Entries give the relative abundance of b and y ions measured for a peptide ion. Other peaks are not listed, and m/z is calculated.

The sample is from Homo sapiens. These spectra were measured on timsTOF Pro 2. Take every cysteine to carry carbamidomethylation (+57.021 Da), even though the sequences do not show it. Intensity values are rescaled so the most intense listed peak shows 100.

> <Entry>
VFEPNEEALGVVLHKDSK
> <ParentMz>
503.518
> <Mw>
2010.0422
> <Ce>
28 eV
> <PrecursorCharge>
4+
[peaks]
349.172; 48 "y3"
364.208; 64 "y6++"
376.187; 26 "b3"
413.743; 77 "y7++"
477.267; 87 "y4"
491.788; 69 "y9++"
548.330; 87 "y10++"
583.848; 76 "y11++"
614.326; 46 "y5"
648.370; 100 "y12++"
716.325; 20 "b6"
727.410; 55 "y6"
826.478; 38 "y7"
845.368; 51 "b7"
925.547; 51 "y8"
982.568; 44 "y9"
1095.652; 54 "y10"

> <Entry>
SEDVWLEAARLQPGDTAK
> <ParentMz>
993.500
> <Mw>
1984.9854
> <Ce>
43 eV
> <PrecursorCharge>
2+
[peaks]
218.150; 100 "y2"
319.198; 20 "y3"
332.109; 69 "b3"
588.299; 80 "y6"
617.257; 77 "b5"
1056.580; 45 "y10"
1127.617; 45 "y11"
1256.659; 32 "y12"
1398.701; 32 "b12"
1667.802; 24 "b15"

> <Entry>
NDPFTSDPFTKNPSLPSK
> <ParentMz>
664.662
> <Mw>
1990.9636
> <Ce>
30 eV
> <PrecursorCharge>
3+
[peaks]
230.077; 8 "b2"
314.687; 81 "y6++"
327.130; 56 "b3"
331.198; 50 "y3"
444.282; 52 "y4"
474.198; 23 "b4"
608.340; 62 "y11++"
625.788; 34 "b11++"
628.366; 50 "y6"
662.278; 28 "b6"
665.854; 53 "y12++"
709.370; 37 "y13++"
742.409; 31 "y7"
759.894; 100 "y14++"
833.428; 51 "y15++"
870.504; 21 "y8"
881.954; 97 "y16++"
1021.426; 32 "b9"
1215.673; 16 "y11"

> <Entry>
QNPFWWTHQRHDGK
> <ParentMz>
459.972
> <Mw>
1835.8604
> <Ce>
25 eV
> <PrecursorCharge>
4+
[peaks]
204.134; 72 "y2"
319.161; 100 "y3"
439.223; 92 "y7++"
489.747; 68 "y8++"
582.786; 71 "y9++"
612.321; 68 "y5"
613.281; 63 "b9++"
675.826; 81 "y10++"
740.380; 59 "y6"
749.360; 92 "y11++"
877.439; 85 "y7"
978.486; 48 "y8"
1164.566; 70 "y9"

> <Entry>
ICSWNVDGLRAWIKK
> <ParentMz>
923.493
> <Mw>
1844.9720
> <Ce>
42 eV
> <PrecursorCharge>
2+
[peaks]
275.208; 68 "y2"
361.154; 81 "b3"
547.233; 28 "b4"
645.408; 87 "y5"
875.372; 100 "b7"
971.615; 92 "y8"
1086.642; 69 "y9"
1201.578; 77 "b10"
1571.779; 70 "b13"

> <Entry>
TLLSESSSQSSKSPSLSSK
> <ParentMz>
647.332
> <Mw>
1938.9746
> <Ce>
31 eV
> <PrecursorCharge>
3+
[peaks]
328.223; 96 "b3"
434.261; 59 "y4"
618.346; 69 "y6"
698.849; 100 "y14++"
705.378; 39 "y7"
763.371; 7 "y15++"
806.887; 91 "y16++"
833.473; 59 "y8"
863.429; 79 "y17++"

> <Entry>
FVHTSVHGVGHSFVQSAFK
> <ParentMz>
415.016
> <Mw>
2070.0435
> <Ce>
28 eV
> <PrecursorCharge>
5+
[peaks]
294.181; 54 "y2"
384.203; 23 "b3"
433.219; 87 "b8++"
452.250; 34 "y4"
482.754; 100 "b9++"
554.283; 18 "y10++"
572.283; 60 "b5"
579.794; 46 "b11++"
623.310; 41 "b12++"
671.351; 39 "b6"
1021.521; 13 "b10"

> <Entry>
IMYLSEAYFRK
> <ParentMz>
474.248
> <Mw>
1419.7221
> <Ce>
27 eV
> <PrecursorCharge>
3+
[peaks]
303.214; 48 "y2"
407.216; 85 "y6++"
450.282; 100 "y3"
450.732; 90 "y7++"
507.274; 51 "y8++"
588.806; 80 "y9++"
608.311; 61 "b5"
613.346; 54 "y4"
654.326; 81 "y10++"
684.383; 57 "y5"
813.425; 100 "y6"
900.457; 92 "y7"
1013.541; 62 "y8"
1176.605; 21 "y9"

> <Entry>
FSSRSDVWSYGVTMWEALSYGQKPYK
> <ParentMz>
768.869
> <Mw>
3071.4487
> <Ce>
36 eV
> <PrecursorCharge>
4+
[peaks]
310.176; 27 "y2"
407.229; 58 "y3"
478.241; 13 "b4"
483.227; 74 "b8++"
526.743; 100 "b9++"
542.295; 67 "y9++"
577.814; 73 "y10++"
608.275; 66 "b10++"
636.786; 51 "b11++"
642.335; 48 "y11++"
663.382; 66 "y5"
680.300; 34 "b6"
686.320; 39 "b12++"
720.404; 63 "y6"
735.375; 12 "y12++"
736.844; 64 "b13++"
779.368; 74 "b7"
800.895; 58 "y13++"
851.419; 65 "y14++"
883.467; 44 "y7"
900.953; 34 "y15++"
929.464; 99 "y16++"
965.448; 36 "b8"
970.499; 36 "y8"
1010.995; 54 "y17++"
1052.480; 42 "b9"
1054.511; 45 "y18++"
1083.583; 53 "y9"
1147.551; 32 "y19++"
1154.620; 26 "y10"
1177.033; 42 "b20++"
1215.543; 41 "b10"
1254.599; 33 "y21++"
1272.564; 33 "b11"
1371.633; 22 "b12"
1600.783; 21 "y13"

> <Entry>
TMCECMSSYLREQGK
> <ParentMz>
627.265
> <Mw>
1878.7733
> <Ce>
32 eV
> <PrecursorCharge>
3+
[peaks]
490.762; 50 "y8++"
522.169; 41 "b4"
534.278; 30 "y9++"
599.798; 29 "y10++"
617.337; 6 "y5"
679.813; 67 "y11++"
730.421; 19 "y6"
744.334; 52 "y12++"
824.350; 100 "y13++"
889.870; 24 "y14++"
893.484; 36 "y7"
980.516; 46 "y8"
1067.548; 30 "y9"
1198.589; 40 "y10"
1263.451; 32 "b10"
1358.619; 46 "y11"

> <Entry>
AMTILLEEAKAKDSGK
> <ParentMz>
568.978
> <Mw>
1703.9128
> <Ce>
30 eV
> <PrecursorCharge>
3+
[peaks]
530.301; 25 "b5"
531.775; 39 "y10++"
586.323; 37 "b11++"
588.317; 27 "y11++"
605.325; 26 "y6"
644.859; 45 "y12++"
701.401; 32 "y13++"
733.420; 29 "y7"
751.925; 100 "y14++"
804.457; 4 "y8"
817.445; 46 "y15++"
933.500; 26 "y9"
1062.543; 17 "y10"
1175.627; 6 "y11"

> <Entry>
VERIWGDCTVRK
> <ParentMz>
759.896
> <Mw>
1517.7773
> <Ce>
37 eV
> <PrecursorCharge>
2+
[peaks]
663.361; 83 "y5"
684.383; 53 "b5"
741.404; 100 "b6"
856.431; 89 "b7"
1021.488; 50 "y8"
1134.572; 40 "y9"

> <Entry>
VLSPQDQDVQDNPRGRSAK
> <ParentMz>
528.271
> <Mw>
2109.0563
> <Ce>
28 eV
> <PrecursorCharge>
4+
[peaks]
300.192; 60 "b3"
500.768; 50 "y9++"
564.797; 100 "y10++"
614.331; 74 "y11++"
671.845; 36 "y12++"
674.406; 73 "y6"
735.874; 37 "y13++"
793.388; 47 "y14++"
857.417; 40 "y15++"